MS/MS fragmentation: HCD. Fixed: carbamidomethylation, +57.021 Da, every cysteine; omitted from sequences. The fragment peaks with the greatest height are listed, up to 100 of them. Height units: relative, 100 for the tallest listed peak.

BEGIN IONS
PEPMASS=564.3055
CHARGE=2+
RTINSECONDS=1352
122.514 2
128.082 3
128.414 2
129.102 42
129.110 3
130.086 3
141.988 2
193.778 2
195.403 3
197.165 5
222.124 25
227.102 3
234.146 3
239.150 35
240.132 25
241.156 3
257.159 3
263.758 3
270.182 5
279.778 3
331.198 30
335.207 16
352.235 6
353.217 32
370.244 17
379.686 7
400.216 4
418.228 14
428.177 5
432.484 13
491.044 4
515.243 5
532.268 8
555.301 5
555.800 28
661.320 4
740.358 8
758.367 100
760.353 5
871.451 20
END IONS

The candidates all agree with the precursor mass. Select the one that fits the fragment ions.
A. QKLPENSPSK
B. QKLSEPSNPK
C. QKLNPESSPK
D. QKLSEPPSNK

A. Count the b and y ions that match: 10 for A, 5 for B, 7 for C and 5 for D.

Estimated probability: 99%
Assignments: y1-H2O 129.10, y1-NH3 130.09, internal PE 227.10, y2 234.15, b2-H2O 239.15, b2-NH3 240.13, b2 257.16, y3 331.20, b3-H2O 352.24, b3-NH3 353.22, b3 370.24, y7²⁺ 379.69, y4-H2O 400.22, y4 418.23, internal PENS 428.18, y5-NH3 515.24, y5 532.27, prec-H2O²⁺ 555.30, prec-NH3²⁺ 555.80, y6 661.32, y7-H2O 740.36, y7 758.37, y8 871.45